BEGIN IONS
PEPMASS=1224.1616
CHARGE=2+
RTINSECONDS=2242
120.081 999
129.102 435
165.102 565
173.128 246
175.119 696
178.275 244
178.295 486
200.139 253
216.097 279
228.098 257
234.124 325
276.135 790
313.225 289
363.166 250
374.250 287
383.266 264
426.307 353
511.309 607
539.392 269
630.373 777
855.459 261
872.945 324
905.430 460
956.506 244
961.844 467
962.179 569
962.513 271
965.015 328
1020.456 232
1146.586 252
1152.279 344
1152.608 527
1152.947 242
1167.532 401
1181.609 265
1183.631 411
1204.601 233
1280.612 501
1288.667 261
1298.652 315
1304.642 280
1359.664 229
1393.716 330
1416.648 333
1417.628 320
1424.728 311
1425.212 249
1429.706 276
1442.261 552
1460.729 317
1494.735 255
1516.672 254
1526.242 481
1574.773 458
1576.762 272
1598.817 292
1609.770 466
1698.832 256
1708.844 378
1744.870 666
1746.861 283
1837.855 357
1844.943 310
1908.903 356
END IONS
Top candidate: AKLLLAEVDTLLFDC(cam)DGVLWR (prob. 0.90)
Formula: C112H179N27O32S | Calculated monoisotopic mass: 2446.2930 Da | Precursor mass error: +6.4 ppm | Cleavages seen: 13 of 20
What each peak is: F immonium = 120.081; y5 = 630.373; y1 = 175.119; y10 = 1280.612; y13 = 1609.770; y7 = 905.430; y9 = 1167.532; y14 = 1708.844; y16 = 1908.903; b4 = 426.307; b3 = 313.225; b5 = 539.392; y12 = 1494.735; b2 = 200.139; y8 = 1020.456

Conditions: The sample originates from Mus musculus. Sample details: material: chromatoid body from testis; genotype: control (Smg6 floxed, Ngn3-Cre negative); extract: DDX4 immunoprecipitation (chromatoid body isolation). The protease used was trypsin. How were the spectra acquired? On LTQ Orbitrap Elite, using HCD.